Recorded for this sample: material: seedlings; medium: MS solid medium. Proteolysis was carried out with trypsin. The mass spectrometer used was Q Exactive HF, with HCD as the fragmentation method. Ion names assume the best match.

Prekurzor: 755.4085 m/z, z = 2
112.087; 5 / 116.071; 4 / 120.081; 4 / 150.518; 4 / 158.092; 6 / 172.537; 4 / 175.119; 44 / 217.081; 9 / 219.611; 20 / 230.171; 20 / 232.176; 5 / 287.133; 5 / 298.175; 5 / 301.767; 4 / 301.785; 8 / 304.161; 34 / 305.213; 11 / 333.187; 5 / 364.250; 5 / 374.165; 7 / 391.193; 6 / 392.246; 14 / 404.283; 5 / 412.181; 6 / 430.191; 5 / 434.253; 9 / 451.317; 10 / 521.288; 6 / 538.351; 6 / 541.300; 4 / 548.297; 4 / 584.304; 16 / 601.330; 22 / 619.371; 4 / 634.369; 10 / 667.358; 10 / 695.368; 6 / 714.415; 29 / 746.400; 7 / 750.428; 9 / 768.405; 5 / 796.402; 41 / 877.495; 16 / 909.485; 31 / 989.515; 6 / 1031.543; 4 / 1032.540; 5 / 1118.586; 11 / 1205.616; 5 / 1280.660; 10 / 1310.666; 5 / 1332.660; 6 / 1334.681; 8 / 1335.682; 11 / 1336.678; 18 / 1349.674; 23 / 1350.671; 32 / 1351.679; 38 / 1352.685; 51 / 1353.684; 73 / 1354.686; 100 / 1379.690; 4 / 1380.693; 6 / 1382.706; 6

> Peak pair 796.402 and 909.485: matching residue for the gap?
Taking the difference yields 113.083, in agreement with leucine or isoleucine (L/I), residue mass 113.084.

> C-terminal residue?
R, that is, arginine.

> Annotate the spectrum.
112.087: immonium R-NH3
158.092: y1-NH3
175.119: y1
287.133: y2-NH3
298.175: int PLS
304.161: y2
305.213: whole tag
364.250: a1
374.165: y3-NH3
391.193: y3
392.246: b1
584.304: y5-NH3
601.330: y5
667.358: b4
714.415: y6
746.400: parent-H2O²⁺
768.405: a5
796.402: b5
909.485: b6
1031.543: y9
1032.540: y9 M+1

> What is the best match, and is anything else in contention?
[+304.2071]-SSTSELPLSER [confident]

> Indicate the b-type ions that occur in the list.
b1, b4, b5 and b6.

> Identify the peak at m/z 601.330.
Ion: y5. m/z: 601.330. Corresponds to the last 5 residues (PLSER), charge 1+.

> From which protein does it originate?
Conserved oligomeric Golgi complex subunit 6 (COG6, Q6NMI3), residues 583 to 593; number of other genes with the same peptide: 2.